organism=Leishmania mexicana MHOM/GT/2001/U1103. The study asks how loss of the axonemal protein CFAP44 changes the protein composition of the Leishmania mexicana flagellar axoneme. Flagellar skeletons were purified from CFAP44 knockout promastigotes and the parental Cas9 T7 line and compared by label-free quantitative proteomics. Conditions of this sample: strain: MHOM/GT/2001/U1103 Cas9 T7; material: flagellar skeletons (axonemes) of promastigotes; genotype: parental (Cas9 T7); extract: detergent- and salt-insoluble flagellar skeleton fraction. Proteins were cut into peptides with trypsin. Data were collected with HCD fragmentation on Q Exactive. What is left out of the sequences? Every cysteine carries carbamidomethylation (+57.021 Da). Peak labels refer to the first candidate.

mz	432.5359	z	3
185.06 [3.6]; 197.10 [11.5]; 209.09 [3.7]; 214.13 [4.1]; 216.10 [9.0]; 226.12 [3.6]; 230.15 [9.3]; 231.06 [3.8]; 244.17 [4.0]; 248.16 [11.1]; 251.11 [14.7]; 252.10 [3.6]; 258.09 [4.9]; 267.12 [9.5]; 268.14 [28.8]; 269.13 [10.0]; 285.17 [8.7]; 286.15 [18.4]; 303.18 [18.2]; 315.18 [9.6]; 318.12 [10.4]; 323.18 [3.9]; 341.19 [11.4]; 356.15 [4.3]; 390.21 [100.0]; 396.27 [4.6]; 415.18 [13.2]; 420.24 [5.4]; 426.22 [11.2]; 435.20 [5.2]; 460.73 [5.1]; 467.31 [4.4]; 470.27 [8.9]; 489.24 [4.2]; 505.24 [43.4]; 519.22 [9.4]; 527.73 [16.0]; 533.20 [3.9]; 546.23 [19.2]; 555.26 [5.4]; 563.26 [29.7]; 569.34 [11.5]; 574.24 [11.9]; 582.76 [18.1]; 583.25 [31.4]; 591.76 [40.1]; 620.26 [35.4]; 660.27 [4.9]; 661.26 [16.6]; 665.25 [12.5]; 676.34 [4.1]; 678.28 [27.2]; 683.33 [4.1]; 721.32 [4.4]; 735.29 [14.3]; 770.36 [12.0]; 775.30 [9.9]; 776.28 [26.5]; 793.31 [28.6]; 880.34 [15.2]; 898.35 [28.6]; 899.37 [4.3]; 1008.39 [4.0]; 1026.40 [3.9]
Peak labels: y_2 +QR 303.18 | y_3 +S 390.21 | y_4 +D 505.24 | y_5 +D 620.26 | y_6 +D 735.29 | y_7 +Y 898.35 | y_8 2+ +R 527.73 | y_9 2+ +Q 591.76 | b_5 676.34 | y_2-H2O 285.17 | y_2-NH3 286.15 | y_7-H2O 880.34 | y_8-NH3 2+ 519.22 | y_9-H2O 2+ 582.76 | y_9-NH3 2+ 583.25 | internal SQ 216.10 | internal DD 231.06 | internal RYD 435.20 | internal QRYD 563.26
Likeliest peptide: LQRYDDDSQR - very high, 99%
Mods: none; Formula: C52H82N18O21; Matched intensity: 51%; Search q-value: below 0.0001; Species: Leishmania mexicana; Measured neutral mass: 1294.586 Da; Order not shown by the fragments: Q9-R10
Another precursor seems to contribute: M(+15.99)GYSASGAEGHGR (3+, m/z 432.52): y_4 426.22 | y_5 555.26 | y_7 683.33 | y_8 770.36